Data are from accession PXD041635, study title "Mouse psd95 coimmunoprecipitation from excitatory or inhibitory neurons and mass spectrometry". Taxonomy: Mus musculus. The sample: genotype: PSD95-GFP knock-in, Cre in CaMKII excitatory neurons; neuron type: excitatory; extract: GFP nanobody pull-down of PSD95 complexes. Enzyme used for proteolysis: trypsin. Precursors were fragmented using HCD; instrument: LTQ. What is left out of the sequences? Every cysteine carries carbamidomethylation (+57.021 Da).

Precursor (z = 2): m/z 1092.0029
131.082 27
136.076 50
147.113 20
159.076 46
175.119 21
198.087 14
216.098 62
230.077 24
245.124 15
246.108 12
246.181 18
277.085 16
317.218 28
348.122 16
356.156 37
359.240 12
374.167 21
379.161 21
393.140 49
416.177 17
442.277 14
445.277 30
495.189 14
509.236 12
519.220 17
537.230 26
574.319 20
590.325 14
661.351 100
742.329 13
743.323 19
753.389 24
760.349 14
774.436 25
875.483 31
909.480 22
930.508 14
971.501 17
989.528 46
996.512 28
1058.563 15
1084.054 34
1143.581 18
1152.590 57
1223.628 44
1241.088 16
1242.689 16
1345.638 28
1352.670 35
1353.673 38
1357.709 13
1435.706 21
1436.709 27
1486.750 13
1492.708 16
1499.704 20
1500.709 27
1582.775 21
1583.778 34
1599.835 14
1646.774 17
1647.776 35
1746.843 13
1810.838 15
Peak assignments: y1+ (147.113) | y2+ (246.181) | y3+ (317.218) | y4+ (445.277) | y5+ (574.319) | y6+ (661.351) | y7+ (774.436) | y8+ (875.483) | y9+ (989.528) | y10+ (1152.590) | y11+ (1223.628) | y12+ (1352.670) | y13+ (1499.704) | y14+ (1646.774) | b2+ (159.076) | b3+ (246.108) | b4+ (374.167) | b5+ (537.230) | y13-CH4SO+ (1435.706) | y14-CH4SO+ (1582.775) | b4-H2O+ (356.156) | b5-H2O+ (519.220) | a2+ (131.082) | a5+ (509.236) | internal-SQ-H2O (198.087) | internal-SQ (216.098) | internal-M[Oxidation]E (277.085) | internal-M[Oxidation]EA (348.122) | internal-SQY (379.161) | internal-SEQA (416.177) | internal-FM[Oxidation]EA (495.189) | immonium Y (136.076) | y12+ iso1 (1353.673) | y13-CH4SO+ iso1 (1436.709) | y13+ iso1 (1500.709) | y14-CH4SO+ iso1 (1583.778)
Candidate: SASQYFM[Oxidation]EAYNTISEQAVK - 0.99
Modified residues: oxidation on M7 | Calculated monoisotopic mass: 2181.9889 Da | Error: +1.1 ppm | Explained intensity: 66% | Taxon: Mus musculus | Measured neutral mass: 2181.991 Da